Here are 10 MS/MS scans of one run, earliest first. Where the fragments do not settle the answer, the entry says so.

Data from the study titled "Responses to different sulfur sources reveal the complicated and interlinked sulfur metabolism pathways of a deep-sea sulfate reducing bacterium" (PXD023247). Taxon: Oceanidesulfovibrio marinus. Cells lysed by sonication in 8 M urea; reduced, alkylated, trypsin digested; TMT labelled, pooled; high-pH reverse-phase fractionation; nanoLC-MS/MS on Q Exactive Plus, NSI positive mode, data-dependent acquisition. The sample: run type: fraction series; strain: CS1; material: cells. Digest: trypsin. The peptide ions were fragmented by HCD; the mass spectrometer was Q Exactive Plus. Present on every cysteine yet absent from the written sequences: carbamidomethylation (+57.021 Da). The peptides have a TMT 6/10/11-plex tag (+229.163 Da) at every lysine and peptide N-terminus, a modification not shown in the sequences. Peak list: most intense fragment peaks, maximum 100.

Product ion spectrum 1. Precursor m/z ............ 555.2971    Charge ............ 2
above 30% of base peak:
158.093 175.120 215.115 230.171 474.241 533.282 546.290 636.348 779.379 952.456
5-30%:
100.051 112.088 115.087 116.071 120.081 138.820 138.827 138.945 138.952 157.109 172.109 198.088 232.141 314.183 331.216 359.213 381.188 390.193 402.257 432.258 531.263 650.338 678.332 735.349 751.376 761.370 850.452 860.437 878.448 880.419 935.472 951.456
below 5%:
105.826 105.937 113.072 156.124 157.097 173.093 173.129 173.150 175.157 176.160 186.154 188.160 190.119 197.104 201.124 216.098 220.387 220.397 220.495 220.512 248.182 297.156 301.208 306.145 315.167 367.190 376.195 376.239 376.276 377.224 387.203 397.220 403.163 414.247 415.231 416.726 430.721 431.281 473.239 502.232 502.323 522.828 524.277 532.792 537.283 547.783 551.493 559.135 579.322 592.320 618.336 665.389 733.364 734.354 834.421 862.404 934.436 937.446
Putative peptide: EN(+0.98)GFTVGR
Assignment confidence: fairly high, 90%
Monoisotopic mass: 1108.5716 Da
Protein match: ACT domain-containing protein (DQK91_07130, A0A6P1ZK42)
Fragment matches: 636.348 -> y6+; 474.241 -> b2+; 175.120 -> y1+; 779.379 -> b5+; 215.115 -> y2-NH3+; 546.290 -> parent-H2O++; 158.093 -> y1-NH3+; 230.171 -> whole tag; 678.332 -> b4+; 751.376 -> y7+; 359.213 -> b1+; 878.448 -> b6+; 935.472 -> b7+; 761.370 -> b5-H2O+; 112.088 -> imm R-NH3; 314.183 -> y3-NH3+; 531.263 -> b3+; 232.141 -> y2+; 331.216 -> a1+; 650.338 -> a4+; 120.081 -> imm F; 157.109 -> y1-H2O+; 860.437 -> b6-H2O+; 432.258 -> y4+; 850.452 -> a6+; 367.190 -> y7-H2O++; 173.129 -> internal TV-CO; 415.231 -> y4-NH3+; 579.322 -> y5+; 734.354 -> y7-NH3+; 201.124 -> internal TV; 733.364 -> y7-H2O+; 376.195 -> y7++; 157.097 -> internal VG; 414.247 -> y4-H2O+; 306.145 -> internal GFT; 618.336 -> y6-H2O+

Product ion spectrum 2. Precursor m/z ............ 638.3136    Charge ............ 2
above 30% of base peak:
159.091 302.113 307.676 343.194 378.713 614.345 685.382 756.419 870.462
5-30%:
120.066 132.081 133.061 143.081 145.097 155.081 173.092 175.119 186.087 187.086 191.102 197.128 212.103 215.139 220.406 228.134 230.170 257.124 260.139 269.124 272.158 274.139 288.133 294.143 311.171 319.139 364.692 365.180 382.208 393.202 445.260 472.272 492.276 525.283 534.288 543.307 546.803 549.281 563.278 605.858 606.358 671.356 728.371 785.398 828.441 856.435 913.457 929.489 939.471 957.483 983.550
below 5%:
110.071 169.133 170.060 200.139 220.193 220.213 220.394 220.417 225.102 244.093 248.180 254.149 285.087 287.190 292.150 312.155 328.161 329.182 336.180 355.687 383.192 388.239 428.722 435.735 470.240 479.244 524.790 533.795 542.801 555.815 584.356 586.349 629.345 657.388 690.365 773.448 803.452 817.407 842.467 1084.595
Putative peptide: GTGPEGGATWN
Assignment confidence: high, 99%
Monoisotopic mass: 1274.6094 Da
Fragment matches: 159.091 -> imm W; 302.113 -> y2-NH3+; 957.483 -> b9+; 856.435 -> b8+; 939.471 -> b9-H2O+; 319.139 -> y2+; 785.398 -> b7+; 671.356 -> b5+; 186.087 -> internal GGA; 133.061 -> y1+; 230.170 -> whole tag; 929.489 -> a9+; 445.260 -> b3+; 828.441 -> a8+; 728.371 -> b6+; 244.093 -> internal EGG; 287.190 -> b1+; 388.239 -> b2+

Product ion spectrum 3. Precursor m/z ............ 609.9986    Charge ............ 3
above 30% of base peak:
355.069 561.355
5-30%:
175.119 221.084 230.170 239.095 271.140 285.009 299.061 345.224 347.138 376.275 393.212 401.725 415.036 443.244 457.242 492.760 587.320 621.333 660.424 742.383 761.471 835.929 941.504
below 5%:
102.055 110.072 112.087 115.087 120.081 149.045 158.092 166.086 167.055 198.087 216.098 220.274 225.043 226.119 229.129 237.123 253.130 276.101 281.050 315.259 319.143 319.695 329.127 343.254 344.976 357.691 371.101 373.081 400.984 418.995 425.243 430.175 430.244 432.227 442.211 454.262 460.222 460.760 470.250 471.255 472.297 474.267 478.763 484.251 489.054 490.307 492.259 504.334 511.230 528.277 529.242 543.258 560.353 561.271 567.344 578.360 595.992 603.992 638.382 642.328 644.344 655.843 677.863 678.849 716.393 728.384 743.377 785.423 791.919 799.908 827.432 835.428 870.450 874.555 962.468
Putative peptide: LEN(+0.98)GSRPQEIEVAR
Assignment confidence: high, 99%
Monoisotopic mass: 1826.9689 Da
Fragment matches: 621.333 -> y11++; 457.242 -> y4-NH3+; 587.320 -> b3+; 175.119 -> y1+; 742.383 -> b11++; 230.170 -> whole tag; 345.224 -> y3+; 941.504 -> y8+; 827.432 -> b13++; 472.297 -> b2+; 603.992 -> parent-H2O+++; 343.254 -> b1+; 791.919 -> b12++; 678.849 -> y12++; 158.092 -> y1-NH3+; 471.255 -> y8++; 870.450 -> b6-NH3+; 716.393 -> y6+; 112.087 -> imm R-NH3; 229.129 -> y2-NH3+; 484.251 -> b7-NH3++; 677.863 -> b10++; 644.344 -> b4+; 315.259 -> a1+; 474.267 -> y4+; 102.055 -> imm E

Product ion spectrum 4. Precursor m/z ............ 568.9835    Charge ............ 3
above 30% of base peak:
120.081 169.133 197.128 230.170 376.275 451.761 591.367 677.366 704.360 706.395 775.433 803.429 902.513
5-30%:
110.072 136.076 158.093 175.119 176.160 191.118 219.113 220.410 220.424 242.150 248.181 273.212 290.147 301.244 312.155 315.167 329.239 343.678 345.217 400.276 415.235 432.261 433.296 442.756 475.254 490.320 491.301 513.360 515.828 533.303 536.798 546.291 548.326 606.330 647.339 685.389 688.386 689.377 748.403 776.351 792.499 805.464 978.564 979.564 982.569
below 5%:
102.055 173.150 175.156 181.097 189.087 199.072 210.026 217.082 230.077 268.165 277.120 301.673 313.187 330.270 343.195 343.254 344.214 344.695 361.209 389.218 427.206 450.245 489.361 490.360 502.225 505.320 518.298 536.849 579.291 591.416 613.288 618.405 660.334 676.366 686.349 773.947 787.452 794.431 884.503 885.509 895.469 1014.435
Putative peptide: MGGATGVPVDTNK
Assignment confidence: high, 99%
Monoisotopic mass: 1703.9282 Da
Fragment matches: 704.360 -> b6+; 230.170 -> whole tag; 706.395 -> y4+; 376.275 -> y1+; 803.429 -> b7+; 451.761 -> y6++; 775.433 -> a7+; 591.367 -> y3+; 902.513 -> y6+; 312.155 -> internal PVD; 490.320 -> y2+; 805.464 -> y5+; 647.339 -> b5+; 546.291 -> b4+; 442.756 -> y6-H2O++; 688.386 -> y4-H2O+; 475.254 -> b3+; 686.349 -> b6-H2O+; 344.695 -> y4-H2O++; 361.209 -> b1+; 676.366 -> a6+; 518.298 -> a4+; 787.452 -> y5-H2O+; 884.503 -> y6-H2O+

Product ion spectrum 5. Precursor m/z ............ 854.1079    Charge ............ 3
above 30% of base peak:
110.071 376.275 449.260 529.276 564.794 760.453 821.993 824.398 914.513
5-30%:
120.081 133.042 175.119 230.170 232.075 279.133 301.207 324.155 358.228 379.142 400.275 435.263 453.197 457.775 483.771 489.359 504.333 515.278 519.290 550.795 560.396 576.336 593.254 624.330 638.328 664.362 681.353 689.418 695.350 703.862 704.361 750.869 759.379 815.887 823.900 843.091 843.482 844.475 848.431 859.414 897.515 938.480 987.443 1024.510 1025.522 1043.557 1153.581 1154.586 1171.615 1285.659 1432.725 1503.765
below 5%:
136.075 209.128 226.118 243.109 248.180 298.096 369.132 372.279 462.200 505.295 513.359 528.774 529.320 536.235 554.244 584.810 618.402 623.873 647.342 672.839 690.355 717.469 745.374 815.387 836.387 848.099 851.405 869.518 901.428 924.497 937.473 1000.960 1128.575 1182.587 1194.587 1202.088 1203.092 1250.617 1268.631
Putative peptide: QFAIAHCAFNQEAN(-17.03)GEALK
Assignment confidence: medium, 70%
Fragment matches: 376.275 -> y1+; 564.794 -> b8++; 529.276 -> b7++; 760.453 -> b5+; 914.513 -> y7+; 110.071 -> imm H; 449.260 -> b6++; 824.398 -> b12++ iso1; 689.418 -> b4+; 1043.557 -> y8+; 695.350 -> b10++; 230.170 -> whole tag; 848.431 -> parent-NH3+++; 759.379 -> b11++; 489.359 -> y2+; 843.482 -> y6+; 638.328 -> b9++; 1285.659 -> y10+; 823.900 -> b12++; 560.396 -> y3+; 897.515 -> b6+; 576.336 -> b3+; 1171.615 -> y9+; 1432.725 -> y11+; 1154.586 -> y9-NH3+; 358.228 -> b1+; 120.081 -> imm F; 232.075 -> internal CA; 815.887 -> b12-NH3++ iso1; 1503.765 -> y12+; 859.414 -> b13++; 133.042 -> imm C(cam); 750.869 -> b11-NH3++; 379.142 -> internal CAF; 1268.631 -> y10-NH3+; 815.387 -> b12-NH3++; 505.295 -> b2+; 869.518 -> a6+; 243.109 -> internal NQ; 298.096 -> internal HC; 1000.960 -> b16++; 369.132 -> internal AHC; 1128.575 -> b8+; 848.099 -> parent-H2O+++

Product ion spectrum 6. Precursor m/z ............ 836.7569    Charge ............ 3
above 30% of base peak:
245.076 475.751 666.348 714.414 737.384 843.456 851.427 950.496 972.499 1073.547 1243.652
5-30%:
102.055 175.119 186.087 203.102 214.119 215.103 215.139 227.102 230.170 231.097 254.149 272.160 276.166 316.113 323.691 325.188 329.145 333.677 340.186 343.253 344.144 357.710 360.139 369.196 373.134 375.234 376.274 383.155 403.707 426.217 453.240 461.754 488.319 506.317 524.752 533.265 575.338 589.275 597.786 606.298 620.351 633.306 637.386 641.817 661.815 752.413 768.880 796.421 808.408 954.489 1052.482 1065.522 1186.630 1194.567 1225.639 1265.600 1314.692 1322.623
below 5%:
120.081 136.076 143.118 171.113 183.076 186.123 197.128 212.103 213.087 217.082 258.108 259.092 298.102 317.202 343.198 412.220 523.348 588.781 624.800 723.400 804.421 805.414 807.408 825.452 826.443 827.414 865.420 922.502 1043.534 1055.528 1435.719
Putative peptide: IYCANVDEAGLTEEPELVTR
Assignment confidence: high, 99%
Monoisotopic mass: 2507.2417 Da
Protein match: Ribosome-binding ATPase YchF (ychF, A0A6P1ZN81)
Fragment matches: 714.414 -> y6+; 1073.547 -> y9+; 851.427 -> b5+; 972.499 -> y8+; 843.456 -> y7+; 950.496 -> b6+; 245.076 -> internal DE; 1243.652 -> y11+; 666.348 -> b3+; 737.384 -> b4+; 1065.522 -> b7+; 276.166 -> y2+; 175.119 -> y1+; 1322.623 -> b10+; 506.317 -> b2+; 343.253 -> b1+; 488.319 -> y4+; 1194.567 -> b8+; 316.113 -> internal DEA; 231.097 -> internal TE; 375.234 -> y3+; 230.170 -> whole tag; 1265.600 -> b9+; 1186.630 -> y10+; 373.134 -> internal DEAG; 102.055 -> imm E; 272.160 -> internal GLT; 186.087 -> internal AN; 1314.692 -> y12+; 344.144 -> internal VDE; 215.103 -> internal VD; 227.102 -> internal EP; 340.186 -> internal PEL; 254.149 -> internal GLT-H2O; 360.139 -> internal TEE; 215.139 -> internal LT; 357.710 -> y6++; 329.145 -> internal NVD; 203.102 -> internal TE-CO; 954.489 -> y8-H2O+; 1225.639 -> y11-H2O+; 214.119 -> internal NV; 343.198 -> internal AGLT; 258.108 -> internal EAG; 213.087 -> internal TE-H2O; 259.092 -> internal EE; 143.118 -> internal GL-CO; 825.452 -> y7-H2O+; 136.076 -> imm Y; 197.128 -> internal LT-H2O; 217.082 -> internal DE-CO; 1435.719 -> b11+; 298.102 -> internal DEA-H2O; 922.502 -> a6+; 171.113 -> internal GL; 186.123 -> internal NV-CO; 1055.528 -> y9-H2O+

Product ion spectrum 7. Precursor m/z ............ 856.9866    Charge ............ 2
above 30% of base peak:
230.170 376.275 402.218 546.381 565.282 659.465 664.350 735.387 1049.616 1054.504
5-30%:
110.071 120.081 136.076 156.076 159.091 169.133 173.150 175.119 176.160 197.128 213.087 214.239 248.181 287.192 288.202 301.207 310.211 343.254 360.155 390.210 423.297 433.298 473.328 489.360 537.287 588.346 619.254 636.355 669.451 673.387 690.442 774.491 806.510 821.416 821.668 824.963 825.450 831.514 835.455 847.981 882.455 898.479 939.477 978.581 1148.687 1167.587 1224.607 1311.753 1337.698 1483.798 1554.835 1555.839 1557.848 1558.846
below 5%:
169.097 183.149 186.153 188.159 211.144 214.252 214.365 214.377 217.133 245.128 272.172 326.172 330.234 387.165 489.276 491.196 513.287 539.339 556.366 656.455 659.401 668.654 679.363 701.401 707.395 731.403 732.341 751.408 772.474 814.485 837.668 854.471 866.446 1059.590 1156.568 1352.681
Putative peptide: GN(+0.98)YVAFGDIGLK
Assignment confidence: high, 99%
Monoisotopic mass: 1711.9551 Da
Protein match: Large ribosomal subunit protein uL16 (rplP, A0A6P1ZD95)
Fragment matches: 230.170 -> whole tag; 376.275 -> y1+; 402.218 -> b2+; 659.465 -> y4+; 1054.504 -> b8+; 664.350 -> b4+; 546.381 -> y3+; 565.282 -> b3+; 735.387 -> b5+; 1049.616 -> y8+; 882.455 -> b6+; 831.514 -> y6+; 978.581 -> y7+; 1311.753 -> y10+; 489.360 -> y2+; 120.081 -> imm F; 636.355 -> a4+; 136.076 -> imm Y; 847.981 -> parent-H2O++; 1148.687 -> y9+; 1224.607 -> b10+; 287.192 -> b1+; 1337.698 -> b11+; 774.491 -> y5+; 1167.587 -> b9+; 537.287 -> a3+; 939.477 -> b7+; 814.485 -> y6-NH3+; 707.395 -> a5+

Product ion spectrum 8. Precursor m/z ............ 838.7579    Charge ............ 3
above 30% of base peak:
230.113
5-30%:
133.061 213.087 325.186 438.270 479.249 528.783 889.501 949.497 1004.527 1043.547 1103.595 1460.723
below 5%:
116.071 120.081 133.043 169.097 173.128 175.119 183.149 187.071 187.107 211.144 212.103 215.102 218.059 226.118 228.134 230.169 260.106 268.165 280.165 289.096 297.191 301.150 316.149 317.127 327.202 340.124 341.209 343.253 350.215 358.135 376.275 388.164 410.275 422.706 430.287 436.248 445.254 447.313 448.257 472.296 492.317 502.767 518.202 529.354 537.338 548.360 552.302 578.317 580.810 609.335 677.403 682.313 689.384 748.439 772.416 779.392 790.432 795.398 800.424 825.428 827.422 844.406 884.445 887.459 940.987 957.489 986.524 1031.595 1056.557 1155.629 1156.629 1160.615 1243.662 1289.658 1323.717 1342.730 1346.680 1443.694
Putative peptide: LSVCTVDVGEGNPLNIVCGAPN
Assignment confidence: high, 99%
Monoisotopic mass: 2513.2457 Da
Protein match: Phenylalanine--tRNA ligase beta subunit (pheT, A0ABX6NKZ4)
Fragment matches: 230.113 -> y2+; 1004.527 -> b7+; 325.186 -> internal NPL; 213.087 -> y2-NH3+; 1103.595 -> b8+; 1460.723 -> b12+; 889.501 -> b6+; 438.270 -> internal PLNI; 133.061 -> y1+; 790.432 -> b5+; 957.489 -> y9+; 289.096 -> internal CGA; 529.354 -> b3+; 689.384 -> b4+; 183.149 -> internal PL-CO; 986.524 -> b7-H2O+; 358.135 -> internal GEGN; 187.071 -> internal GE; 1289.658 -> b10+; 1160.615 -> b9+; 317.127 -> internal VCG; 343.253 -> b1+; 211.144 -> internal PL; 301.150 -> y3+; 228.134 -> internal LN; 316.149 -> internal TVD; 215.102 -> internal VD; 388.164 -> internal VCGA; 187.107 -> internal SV; 537.338 -> internal PLNIV; 218.059 -> internal CG; 1346.680 -> b11+; 772.416 -> b5-H2O+; 518.202 -> y5+; 226.118 -> internal GAP; 430.287 -> b2+; 133.043 -> imm C(cam); 327.202 -> internal NIV; 169.097 -> internal AP; 212.103 -> y2-H2O+; 260.106 -> internal VC; 230.169 -> whole tag; 1443.694 -> b12-NH3+

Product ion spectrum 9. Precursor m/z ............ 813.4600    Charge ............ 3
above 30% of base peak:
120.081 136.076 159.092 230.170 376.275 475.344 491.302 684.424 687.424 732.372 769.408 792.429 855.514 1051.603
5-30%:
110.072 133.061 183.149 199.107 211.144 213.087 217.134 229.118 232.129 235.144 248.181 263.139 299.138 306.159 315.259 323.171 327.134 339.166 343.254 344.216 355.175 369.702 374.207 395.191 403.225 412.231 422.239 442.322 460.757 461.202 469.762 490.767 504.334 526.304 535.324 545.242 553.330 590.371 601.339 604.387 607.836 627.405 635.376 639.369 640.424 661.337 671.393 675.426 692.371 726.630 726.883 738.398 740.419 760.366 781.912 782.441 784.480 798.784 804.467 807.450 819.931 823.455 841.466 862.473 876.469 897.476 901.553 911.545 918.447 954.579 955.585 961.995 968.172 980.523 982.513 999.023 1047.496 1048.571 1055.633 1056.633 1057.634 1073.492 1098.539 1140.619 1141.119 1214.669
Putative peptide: LVGQLDVTPTFDTIPDVK plus a sodium ion in place of a proton (+21.982 Da), site not determined
Assignment confidence: fairly high, 90%
Fragment matches: 687.424 -> y4+; 376.275 -> y1+; 475.344 -> y2+; 230.170 -> whole tag; 120.081 -> imm F; 792.429 -> y12++; 855.514 -> b6+; 343.254 -> b1+; 344.216 -> y4++; 442.322 -> b2+; 901.553 -> y6+; 315.259 -> a1+; 590.371 -> y3+; 999.023 -> y16++; 692.371 -> y10++; 627.405 -> b4+; 1055.633 -> b8+; 807.450 -> parent-H2O+++; 955.585 -> b7+ iso1; 897.476 -> y14-H2O++; 954.579 -> b7+; 961.995 -> y15-NH3++

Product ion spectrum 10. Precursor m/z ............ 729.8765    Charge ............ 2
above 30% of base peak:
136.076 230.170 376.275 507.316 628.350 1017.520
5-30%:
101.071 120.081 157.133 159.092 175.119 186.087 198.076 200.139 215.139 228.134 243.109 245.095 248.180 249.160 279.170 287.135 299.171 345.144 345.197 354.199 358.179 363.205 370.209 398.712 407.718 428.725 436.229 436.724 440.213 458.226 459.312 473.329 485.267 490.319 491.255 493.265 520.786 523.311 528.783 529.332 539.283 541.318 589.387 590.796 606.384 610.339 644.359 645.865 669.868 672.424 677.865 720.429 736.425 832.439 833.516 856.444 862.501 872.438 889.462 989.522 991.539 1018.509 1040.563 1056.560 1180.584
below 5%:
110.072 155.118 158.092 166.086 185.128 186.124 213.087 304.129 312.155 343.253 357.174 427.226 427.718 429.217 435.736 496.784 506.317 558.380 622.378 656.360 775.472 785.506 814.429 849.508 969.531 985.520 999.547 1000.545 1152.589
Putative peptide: WIDSTGQYIF
Assignment confidence: fairly high, 85%
Monoisotopic mass: 1457.7394 Da
Fragment matches: 136.076 -> imm Y; 1017.520 -> b7+; 230.170 -> whole tag; 159.092 -> imm W; 120.081 -> imm F; 1180.584 -> b8+; 644.359 -> b3+; 832.439 -> b5+; 279.170 -> y2+; 889.462 -> b6+; 989.522 -> a7+; 529.332 -> b2+; 101.071 -> imm Q; 287.135 -> internal TGQ; 166.086 -> y1+; 814.429 -> b5-H2O+; 1152.589 -> a8+